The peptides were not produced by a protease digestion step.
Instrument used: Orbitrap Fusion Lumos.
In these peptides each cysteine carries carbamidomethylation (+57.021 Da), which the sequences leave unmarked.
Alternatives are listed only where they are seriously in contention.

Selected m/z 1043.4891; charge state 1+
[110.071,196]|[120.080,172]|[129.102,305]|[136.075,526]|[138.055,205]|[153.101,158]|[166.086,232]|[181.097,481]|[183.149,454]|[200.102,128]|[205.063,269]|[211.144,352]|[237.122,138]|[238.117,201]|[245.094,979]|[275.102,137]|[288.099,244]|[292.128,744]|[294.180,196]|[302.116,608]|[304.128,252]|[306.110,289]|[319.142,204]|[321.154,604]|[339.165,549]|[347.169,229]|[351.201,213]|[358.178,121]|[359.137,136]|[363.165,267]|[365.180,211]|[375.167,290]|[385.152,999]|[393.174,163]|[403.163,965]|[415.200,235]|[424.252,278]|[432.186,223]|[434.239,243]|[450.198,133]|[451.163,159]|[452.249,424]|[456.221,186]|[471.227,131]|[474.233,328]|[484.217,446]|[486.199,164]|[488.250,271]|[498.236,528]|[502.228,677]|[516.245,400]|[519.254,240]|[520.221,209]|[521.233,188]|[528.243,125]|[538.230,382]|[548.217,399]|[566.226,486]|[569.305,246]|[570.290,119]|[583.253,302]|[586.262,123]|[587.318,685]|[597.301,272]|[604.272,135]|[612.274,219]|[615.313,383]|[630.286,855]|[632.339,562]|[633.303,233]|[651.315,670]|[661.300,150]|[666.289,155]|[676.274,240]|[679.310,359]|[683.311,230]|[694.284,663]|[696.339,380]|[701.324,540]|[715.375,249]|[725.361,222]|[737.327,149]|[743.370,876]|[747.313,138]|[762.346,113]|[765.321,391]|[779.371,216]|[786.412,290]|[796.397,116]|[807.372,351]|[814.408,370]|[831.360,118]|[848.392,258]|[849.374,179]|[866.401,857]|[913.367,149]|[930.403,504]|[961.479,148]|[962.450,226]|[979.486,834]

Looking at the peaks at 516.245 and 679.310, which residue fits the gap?
Peak-to-peak difference 163.065; matches tyrosine (Y), residue mass 163.063.

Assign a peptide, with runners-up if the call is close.
LPM[Oxidation]GTYQAF
Reliability: very high
Not ruled out: none

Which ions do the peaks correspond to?
166.09 is y1; 237.12 is y2; 365.18 is y3; 528.24 is y4; 930.40 is y8; 211.14 is b2; 358.18 is b3; 415.20 is b4; 516.25 is b5; 679.31 is b6; 807.37 is b7; 347.17 is y3-H2O; 612.27 is y5-NH3; 866.40 is y8-CH4SO; 913.37 is y8-NH3; 294.18 is b3-CH4SO; 351.20 is b4-CH4SO; 452.25 is b5-CH4SO; 498.24 is b5-H2O; 615.31 is b6-CH4SO; 661.30 is b6-H2O; 743.37 is b7-CH4SO; 814.41 is b8-CH4SO; 183.15 is a2; 488.25 is a5; 651.32 is a6; 779.37 is a7; 979.49 is precursor-CH4SO; 120.08 is immonium F; 136.08 is immonium Y

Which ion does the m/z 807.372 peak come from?
The ion at m/z 807.372 is b7, corresponding to the first 7 residues (LPMGTYQ), charge 1+.

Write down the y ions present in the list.
y1, y2, y3, y4 and y8.

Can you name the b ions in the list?
b2, b3, b4, b5, b6 and b7.

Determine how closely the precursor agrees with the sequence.
The deviation from the calculated m/z of 1043.4866 is +2.4 ppm.